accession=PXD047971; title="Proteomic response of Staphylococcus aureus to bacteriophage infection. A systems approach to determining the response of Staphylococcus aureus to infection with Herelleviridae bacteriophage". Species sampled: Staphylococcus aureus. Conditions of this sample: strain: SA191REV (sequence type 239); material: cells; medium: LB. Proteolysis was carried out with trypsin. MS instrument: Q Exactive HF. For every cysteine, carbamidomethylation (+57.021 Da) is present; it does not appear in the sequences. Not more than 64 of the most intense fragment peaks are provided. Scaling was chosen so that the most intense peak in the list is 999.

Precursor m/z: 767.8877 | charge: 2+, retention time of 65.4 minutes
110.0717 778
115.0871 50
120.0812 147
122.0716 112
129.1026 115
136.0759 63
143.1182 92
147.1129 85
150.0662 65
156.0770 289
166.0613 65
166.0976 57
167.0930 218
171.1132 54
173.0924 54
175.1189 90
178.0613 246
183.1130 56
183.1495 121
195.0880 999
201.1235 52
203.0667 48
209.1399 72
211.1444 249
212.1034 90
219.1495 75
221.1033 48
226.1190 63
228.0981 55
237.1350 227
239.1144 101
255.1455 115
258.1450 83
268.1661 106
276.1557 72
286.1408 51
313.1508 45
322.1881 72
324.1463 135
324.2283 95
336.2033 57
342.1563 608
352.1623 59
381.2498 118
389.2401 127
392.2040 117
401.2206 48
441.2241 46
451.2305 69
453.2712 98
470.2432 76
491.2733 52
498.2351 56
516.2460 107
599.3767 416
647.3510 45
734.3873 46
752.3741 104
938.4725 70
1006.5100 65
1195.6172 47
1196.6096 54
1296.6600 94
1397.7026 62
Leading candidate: HTTGQYLSPVEFR (confident, 99%)
Modifications: none; Elemental formula: C69H103N19O21; Calculated monoisotopic mass: 1533.7576 Da; Explained intensity: 20%; Bonds covered: 8 of 12; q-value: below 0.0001; Protein match: tRNA uridine(34) hydroxylase (trhO, P67326); Residues: 107-119; Organism: Staphylococcus aureus; Stretches of unproven order: G4-L7, P9-V10
Fragment annotation: 175.1189 y1 +R, 322.1881 y2 +F, 451.2305 y3 +E, 647.3510 y5 +PV, 734.3873 y6 +S, 1195.6172 y10, 1296.6600 y11 +T, 1397.7026 y12 +T, 239.1144 b2 +HT, 221.1033 b2-H2O, 110.0717 immonium H, 120.0812 immonium F, 136.0759 immonium Y